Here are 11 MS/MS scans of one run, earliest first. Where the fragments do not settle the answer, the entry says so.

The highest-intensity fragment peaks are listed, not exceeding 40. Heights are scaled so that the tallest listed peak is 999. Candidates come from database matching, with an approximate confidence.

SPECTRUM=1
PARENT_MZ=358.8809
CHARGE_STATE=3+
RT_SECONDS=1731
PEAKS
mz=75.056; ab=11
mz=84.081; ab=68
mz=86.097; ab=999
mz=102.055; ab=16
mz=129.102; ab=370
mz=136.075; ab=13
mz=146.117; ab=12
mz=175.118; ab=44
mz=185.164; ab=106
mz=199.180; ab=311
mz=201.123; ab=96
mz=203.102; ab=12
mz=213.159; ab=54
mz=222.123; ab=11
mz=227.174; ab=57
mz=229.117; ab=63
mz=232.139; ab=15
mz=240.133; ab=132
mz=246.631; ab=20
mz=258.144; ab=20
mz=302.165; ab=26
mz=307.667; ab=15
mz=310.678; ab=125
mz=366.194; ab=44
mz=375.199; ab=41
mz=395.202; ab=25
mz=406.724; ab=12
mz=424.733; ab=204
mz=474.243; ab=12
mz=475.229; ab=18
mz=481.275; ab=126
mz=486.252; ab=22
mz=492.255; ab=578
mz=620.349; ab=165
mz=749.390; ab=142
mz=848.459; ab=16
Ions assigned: 175.118 y(1) +R; 232.139 y(2) +G; 492.255 y(4) +P(+15.99)F; 246.631 y(4)^2; 620.349 y(5) +K; 310.678 y(5)^2; 749.390 y(6) +E; 375.199 y(6)^2; 848.459 y(7) +V; 424.733 y(7)^2; 481.275 y(8)^2 +I; 227.174 b(2) +II; 474.243 y(4)-H2O; 475.229 y(4)-NH3; 302.165 y(5)-NH3^2; 366.194 y(6)-H2O^2; 199.180 a(2); 185.164 internal IV-CO; 201.123 internal VE-CO; 213.159 internal IV; 229.117 internal VE; 240.133 internal EK-H2O; 258.144 internal EK; 84.081 imm K-NH3; 86.097 imm L/I; 102.055 imm E
Possible sequences:
* IIVEKP(+15.99)FGR, tentative

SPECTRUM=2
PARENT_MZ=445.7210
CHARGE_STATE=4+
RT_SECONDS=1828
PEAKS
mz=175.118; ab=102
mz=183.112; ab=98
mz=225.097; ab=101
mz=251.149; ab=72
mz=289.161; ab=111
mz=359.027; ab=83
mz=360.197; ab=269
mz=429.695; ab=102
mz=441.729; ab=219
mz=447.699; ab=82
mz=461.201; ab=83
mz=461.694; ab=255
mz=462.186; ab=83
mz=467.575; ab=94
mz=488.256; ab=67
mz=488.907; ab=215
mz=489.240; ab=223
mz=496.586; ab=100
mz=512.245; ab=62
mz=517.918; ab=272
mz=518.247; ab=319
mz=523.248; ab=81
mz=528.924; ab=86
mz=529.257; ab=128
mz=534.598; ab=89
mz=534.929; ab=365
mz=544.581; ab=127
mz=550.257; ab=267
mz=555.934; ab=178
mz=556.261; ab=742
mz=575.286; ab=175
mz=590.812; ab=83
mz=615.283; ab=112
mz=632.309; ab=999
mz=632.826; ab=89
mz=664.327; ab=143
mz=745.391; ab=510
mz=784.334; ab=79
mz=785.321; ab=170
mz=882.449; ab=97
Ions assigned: 175.118 y(1) +R; 289.161 y(2) +N; 360.197 y(3) +A; 488.256 y(4) +Q; 575.286 y(5) +S; 632.309 y(6) +G; 745.391 y(7) +L; 882.449 y(8) +H; 441.729 y(8)^2; 590.812 y(11)^2 +NAL; 664.327 y(12)^2 +M(+15.99); 488.907 y(13)^3 +H; 517.918 y(14)^3 +S; 556.261 y(15)^3 +N(+0.98); 785.321 b(7); 615.283 y(6)-NH3; 225.097 internal SH; 251.149 internal LH; 489.240 y(13)^3 M+1
Possible sequences:
* LN(+0.98)SHM(+15.99)NALHLGSQANR, leaning
* LNSHM(+15.99)NALHLGSQANR as its M+1 isotope, doubtful
The extra dalton could be deamidation or an isotope peak.

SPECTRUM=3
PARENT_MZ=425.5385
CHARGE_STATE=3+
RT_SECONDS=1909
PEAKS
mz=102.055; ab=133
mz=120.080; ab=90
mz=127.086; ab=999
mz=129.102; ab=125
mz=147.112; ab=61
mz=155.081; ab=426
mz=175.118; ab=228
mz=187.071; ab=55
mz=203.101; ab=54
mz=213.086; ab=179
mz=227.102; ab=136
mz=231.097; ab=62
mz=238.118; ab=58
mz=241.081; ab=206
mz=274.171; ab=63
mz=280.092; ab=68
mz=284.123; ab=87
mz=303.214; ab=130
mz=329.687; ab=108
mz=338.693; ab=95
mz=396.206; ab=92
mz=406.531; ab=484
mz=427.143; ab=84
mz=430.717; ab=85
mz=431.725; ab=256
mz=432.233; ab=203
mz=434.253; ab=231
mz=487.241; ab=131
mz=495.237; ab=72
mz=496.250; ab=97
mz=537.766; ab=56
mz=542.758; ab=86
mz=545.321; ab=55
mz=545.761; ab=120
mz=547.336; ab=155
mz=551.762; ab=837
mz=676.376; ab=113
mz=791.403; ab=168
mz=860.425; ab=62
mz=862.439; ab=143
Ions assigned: 175.118 y(1) +R; 303.214 y(2) +K; 434.253 y(3) +M; 547.336 y(4) +L; 274.171 y(4)^2; 676.376 y(5) +E; 338.693 y(5)^2; 791.403 y(6) +D; 396.206 y(6)^2; 862.439 y(7) +A; 431.725 y(7)^2; 496.250 y(8)^2 +E; 406.531 y(10)^3 +PT(+27.99); 155.081 b(2) +GP; 284.123 b(3) +T(+27.99); 329.687 y(5)-H2O^2; 487.241 y(8)-H2O^2; 551.762 y(9)-H2O^2; 127.086 a(2); 187.071 internal AD; 227.102 internal PT(+27.99); 102.055 imm E
Possible sequences:
* GPT(+27.99)EADELMKR, tentative
* (+27.99)-GPTEADELMKR, doubtful
Too few site-determining ions to place the modification firmly.

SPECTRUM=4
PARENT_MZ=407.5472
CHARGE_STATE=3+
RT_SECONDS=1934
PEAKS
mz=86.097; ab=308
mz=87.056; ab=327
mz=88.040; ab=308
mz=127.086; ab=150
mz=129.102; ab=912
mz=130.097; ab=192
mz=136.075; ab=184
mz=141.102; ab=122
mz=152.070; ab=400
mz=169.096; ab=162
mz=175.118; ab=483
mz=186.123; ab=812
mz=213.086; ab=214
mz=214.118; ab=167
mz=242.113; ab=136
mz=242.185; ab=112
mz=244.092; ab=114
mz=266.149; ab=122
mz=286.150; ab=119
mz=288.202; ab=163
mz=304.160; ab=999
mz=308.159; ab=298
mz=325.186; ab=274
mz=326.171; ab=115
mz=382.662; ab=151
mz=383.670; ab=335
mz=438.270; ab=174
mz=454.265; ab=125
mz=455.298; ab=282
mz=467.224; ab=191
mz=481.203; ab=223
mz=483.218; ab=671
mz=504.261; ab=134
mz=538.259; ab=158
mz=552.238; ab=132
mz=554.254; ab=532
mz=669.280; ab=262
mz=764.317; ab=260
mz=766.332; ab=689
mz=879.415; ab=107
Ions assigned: no assignments
Possible sequences: no peptide assigned

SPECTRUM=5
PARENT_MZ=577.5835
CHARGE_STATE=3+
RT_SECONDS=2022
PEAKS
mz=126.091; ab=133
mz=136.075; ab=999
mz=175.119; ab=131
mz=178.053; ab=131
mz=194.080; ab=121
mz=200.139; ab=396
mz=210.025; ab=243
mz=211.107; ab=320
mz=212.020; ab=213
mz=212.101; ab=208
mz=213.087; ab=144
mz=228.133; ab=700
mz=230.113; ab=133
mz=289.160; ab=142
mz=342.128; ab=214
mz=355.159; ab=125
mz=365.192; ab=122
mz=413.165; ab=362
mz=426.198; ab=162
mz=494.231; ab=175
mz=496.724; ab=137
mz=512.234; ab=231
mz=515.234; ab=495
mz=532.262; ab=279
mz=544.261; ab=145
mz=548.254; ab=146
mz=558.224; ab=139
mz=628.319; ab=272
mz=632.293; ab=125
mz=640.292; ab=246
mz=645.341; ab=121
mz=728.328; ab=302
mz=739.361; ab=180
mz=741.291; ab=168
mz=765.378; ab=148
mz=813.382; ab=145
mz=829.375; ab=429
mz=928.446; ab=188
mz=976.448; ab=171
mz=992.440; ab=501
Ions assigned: no assignments
Possible sequences: none found

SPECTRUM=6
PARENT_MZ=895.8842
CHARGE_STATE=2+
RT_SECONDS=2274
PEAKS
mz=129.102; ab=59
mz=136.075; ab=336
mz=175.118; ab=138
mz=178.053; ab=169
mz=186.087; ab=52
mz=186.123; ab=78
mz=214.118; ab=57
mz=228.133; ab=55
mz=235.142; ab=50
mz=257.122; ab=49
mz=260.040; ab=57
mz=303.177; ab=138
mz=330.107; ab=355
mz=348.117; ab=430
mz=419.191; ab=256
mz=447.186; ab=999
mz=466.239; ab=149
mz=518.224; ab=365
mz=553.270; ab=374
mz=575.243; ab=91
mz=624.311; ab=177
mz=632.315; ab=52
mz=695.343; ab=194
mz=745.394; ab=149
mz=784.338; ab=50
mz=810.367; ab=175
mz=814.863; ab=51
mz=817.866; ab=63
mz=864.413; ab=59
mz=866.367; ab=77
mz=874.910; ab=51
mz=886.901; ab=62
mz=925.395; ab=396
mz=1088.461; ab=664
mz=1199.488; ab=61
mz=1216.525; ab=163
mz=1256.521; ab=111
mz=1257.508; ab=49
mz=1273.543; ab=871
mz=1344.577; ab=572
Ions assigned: 175.118 y(1) +R; 303.177 y(2) +Q; 466.239 y(3) +Y; 553.270 y(4) +S; 624.311 y(5) +A; 695.343 y(6) +A; 810.367 y(7) +D; 925.395 y(8) +D; 1088.461 y(9) +Y; 1216.525 y(10) +Q; 1273.543 y(11) +G; 1344.577 y(12) +A; 348.117 b(3) +N(-17.03)SY; 447.186 b(4) +V; 518.224 b(5) +A; 575.243 b(6) +G; 866.367 b(8) +QY; 1199.488 y(10)-NH3; 1256.521 y(11)-NH3; 330.107 b(3)-H2O; 419.191 a(4); 186.087 internal GQ; 228.133 internal VAG; 257.122 internal AGQ; 136.075 imm Y
Possible sequences:
* N(-17.03)SYVAGQYDDAASYQR, leaning

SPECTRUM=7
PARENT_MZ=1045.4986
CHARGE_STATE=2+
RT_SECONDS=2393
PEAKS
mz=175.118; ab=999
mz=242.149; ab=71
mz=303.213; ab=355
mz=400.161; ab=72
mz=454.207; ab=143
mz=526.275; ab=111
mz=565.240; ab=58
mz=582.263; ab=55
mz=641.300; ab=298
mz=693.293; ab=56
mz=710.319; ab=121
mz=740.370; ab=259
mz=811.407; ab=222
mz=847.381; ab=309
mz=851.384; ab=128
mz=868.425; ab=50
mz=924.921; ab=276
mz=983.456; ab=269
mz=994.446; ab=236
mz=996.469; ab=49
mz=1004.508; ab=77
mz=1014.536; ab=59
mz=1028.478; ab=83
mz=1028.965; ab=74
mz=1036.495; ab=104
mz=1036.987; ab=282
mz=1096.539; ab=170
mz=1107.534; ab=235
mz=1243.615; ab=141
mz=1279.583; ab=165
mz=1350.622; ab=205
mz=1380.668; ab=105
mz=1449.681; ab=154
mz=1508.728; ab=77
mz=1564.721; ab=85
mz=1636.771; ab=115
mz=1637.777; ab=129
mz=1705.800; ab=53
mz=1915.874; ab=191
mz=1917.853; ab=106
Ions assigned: 175.118 y(1) +R; 303.213 y(2) +K; 454.207 y(3) +C(+47.98); 582.263 y(4) +Q; 710.319 y(5) +Q; 847.381 y(6) +H; 994.446 y(7) +F; 1107.534 y(8) +I; 1279.583 y(10) +GD; 1350.622 y(11) +A; 1449.681 y(12) +V; 1564.721 y(13) +D; 851.384 y(14)^2 +H; 924.921 y(15)^2 +F; 242.149 b(2) +LQ; 526.275 b(4) +FH; 641.300 b(5) +D; 740.370 b(6) +V; 811.407 b(7) +A; 868.425 b(8) +G; 983.456 b(9) +D; 1096.539 b(10) +I; 1243.615 b(11) +F; 1380.668 b(12) +H; 1508.728 b(13) +Q; 1636.771 b(14) +Q; 1915.874 b(16) +C(+47.98)K; 565.240 y(4)-NH3; 693.293 y(5)-NH3; 1036.495 precursor-H2O^2; 1036.987 precursor-NH3^2; 400.161 internal FHD; 1637.777 b(14) M+1
Possible sequences:
* LQFHDVAGDIFHQQC(+47.98)KR, tentative

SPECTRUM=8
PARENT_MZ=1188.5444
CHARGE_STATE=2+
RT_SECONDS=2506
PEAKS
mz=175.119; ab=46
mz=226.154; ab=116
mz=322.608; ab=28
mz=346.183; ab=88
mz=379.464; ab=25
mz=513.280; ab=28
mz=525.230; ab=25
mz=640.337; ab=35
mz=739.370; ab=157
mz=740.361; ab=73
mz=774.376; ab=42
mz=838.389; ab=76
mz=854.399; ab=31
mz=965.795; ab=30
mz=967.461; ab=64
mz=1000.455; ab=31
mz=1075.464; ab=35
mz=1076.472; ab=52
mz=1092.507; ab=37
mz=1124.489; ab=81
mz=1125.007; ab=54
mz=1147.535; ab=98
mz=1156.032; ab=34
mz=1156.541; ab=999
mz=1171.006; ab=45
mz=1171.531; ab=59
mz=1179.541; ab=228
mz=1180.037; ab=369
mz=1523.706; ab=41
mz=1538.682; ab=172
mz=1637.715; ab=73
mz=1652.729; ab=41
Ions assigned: no assignments
Possible sequences: not identified

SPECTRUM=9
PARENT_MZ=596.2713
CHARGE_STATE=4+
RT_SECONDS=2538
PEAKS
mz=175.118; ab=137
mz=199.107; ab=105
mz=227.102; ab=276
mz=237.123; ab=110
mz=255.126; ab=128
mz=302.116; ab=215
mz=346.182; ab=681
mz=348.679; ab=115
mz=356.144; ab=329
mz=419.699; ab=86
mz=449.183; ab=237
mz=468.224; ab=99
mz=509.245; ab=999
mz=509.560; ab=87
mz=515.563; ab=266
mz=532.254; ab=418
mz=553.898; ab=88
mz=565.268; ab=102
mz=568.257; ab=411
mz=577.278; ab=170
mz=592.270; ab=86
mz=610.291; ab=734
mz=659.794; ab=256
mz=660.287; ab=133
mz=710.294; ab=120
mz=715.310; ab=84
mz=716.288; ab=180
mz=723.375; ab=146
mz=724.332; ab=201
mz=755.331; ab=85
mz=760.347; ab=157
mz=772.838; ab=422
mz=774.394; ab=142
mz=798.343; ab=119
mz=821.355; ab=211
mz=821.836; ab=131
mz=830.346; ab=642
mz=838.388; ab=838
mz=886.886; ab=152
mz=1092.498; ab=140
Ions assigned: 175.118 y(1) +R; 346.182 y(3) +GN; 509.245 y(4) +Y; 255.126 y(4)^2; 610.291 y(5) +T; 723.375 y(6) +L; 659.794 y(11)^2; 577.278 b(5); 838.388 b(7) +FN; 419.699 b(7)^2; 468.224 b(8)^2 +P; 716.288 b(12)^2; 772.838 b(13)^2 +L; 830.346 b(14)^2 +D; 886.886 b(15)^2 +L; 532.254 y(9)-NH3^2; 715.310 y(12)-H2O^2; 821.355 b(7)-NH3; 821.836 b(14)-NH3^2; 199.107 internal PE-CO; 227.102 internal PE; 302.116 internal P(+15.99)GM; 449.183 internal P(+15.99)GMF; 710.294 internal P(+15.99)GMFFN
Possible sequences:
* KP(+15.99)GMFFNPEESELDLTYGNR + a sodium ion in place of a proton (+21.982 Da) (site open), leaning
* KPGM(+15.99)FFNPEESELDLTYGNR with a sodium ion in place of a proton (+21.982 Da); the site is not settled, doubtful
Too few site-determining ions to place the modification firmly.

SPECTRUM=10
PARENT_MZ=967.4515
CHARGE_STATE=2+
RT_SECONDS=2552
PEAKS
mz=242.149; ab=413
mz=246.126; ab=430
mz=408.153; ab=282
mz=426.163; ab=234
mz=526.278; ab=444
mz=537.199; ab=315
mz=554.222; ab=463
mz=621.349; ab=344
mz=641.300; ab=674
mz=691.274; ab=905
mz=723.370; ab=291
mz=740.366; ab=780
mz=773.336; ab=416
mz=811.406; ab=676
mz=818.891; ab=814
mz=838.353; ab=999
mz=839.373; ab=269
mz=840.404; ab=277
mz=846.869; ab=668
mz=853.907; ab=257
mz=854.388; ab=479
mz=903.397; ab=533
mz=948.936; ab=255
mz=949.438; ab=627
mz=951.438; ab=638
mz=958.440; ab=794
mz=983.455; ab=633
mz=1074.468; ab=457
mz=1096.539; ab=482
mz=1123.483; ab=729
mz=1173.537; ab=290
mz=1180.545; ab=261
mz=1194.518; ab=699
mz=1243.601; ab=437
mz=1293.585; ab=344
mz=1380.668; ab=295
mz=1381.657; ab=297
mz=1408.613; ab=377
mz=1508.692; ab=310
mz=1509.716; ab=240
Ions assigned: 426.163 y(3) +QC(+47.98)K; 554.222 y(4) +Q; 691.274 y(5) +H; 838.353 y(6) +F; 951.438 y(7) +I; 1123.483 y(9) +GD; 1194.518 y(10) +A; 1293.585 y(11) +V; 1408.613 y(12) +D; 773.336 y(13)^2 +H; 846.869 y(14)^2 +F; 242.149 b(2) +LQ; 526.278 b(4) +FH; 641.300 b(5) +D; 740.366 b(6) +V; 811.406 b(7) +A; 983.455 b(9) +GD; 1096.539 b(10) +I; 1243.601 b(11) +F; 1380.668 b(12) +H; 818.891 b(14)^2 +QQ; 408.153 y(3)-H2O; 537.199 y(4)-NH3; 958.440 precursor-H2O^2
Possible sequences:
* LQFHDVAGDIFHQQC(+47.98)K, fairly confident
Elemental formula: C84H124N24O27S; Error: +5.0 ppm

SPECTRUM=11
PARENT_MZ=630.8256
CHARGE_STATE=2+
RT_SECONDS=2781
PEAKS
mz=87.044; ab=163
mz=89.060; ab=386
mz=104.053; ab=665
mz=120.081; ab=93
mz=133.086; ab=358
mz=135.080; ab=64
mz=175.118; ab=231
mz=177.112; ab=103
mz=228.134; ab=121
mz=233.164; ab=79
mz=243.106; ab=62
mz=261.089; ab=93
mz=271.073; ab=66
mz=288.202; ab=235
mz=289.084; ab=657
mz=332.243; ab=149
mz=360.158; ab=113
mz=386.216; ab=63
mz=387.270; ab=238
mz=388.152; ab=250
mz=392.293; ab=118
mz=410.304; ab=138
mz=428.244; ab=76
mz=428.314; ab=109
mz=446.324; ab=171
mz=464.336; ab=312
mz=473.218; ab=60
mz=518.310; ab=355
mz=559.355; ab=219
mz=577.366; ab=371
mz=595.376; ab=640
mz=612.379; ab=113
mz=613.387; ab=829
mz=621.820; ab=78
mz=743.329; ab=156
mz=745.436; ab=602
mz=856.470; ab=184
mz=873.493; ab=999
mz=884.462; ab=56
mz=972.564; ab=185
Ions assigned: 175.118 y(1) +R; 288.202 y(2) +L; 387.270 y(3) +V; 518.310 y(4) +M; 745.436 y(6) +NL; 873.493 y(7) +Q; 972.564 y(8) +V; 289.084 b(2) +(+27.99)-EM; 388.152 b(3) +V; 743.329 b(6) +QNL; 856.470 y(7)-NH3; 271.073 b(2)-H2O; 261.089 a(2); 360.158 a(3); 621.820 precursor-H2O^2; 228.134 internal VQ; 243.106 internal QN; 473.218 internal MVQN; 104.053 imm M
Possible sequences:
* (+27.99)-EMVQNLMVLR, fairly confident
Elemental formula: C53H93N15O16S2; Error: +0.0 ppm

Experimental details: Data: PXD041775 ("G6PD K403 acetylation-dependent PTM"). Sample organism: Homo sapiens. The sample: strain: HEK293T; material: immunoprecipitated Flag-tagged G6PD (gel band); extract: anti-Flag immunoprecipitation, in-gel tryptic digest. Digestion was done with trypsin. Peptides were fragmented with HCD and the spectra were recorded on Q Exactive.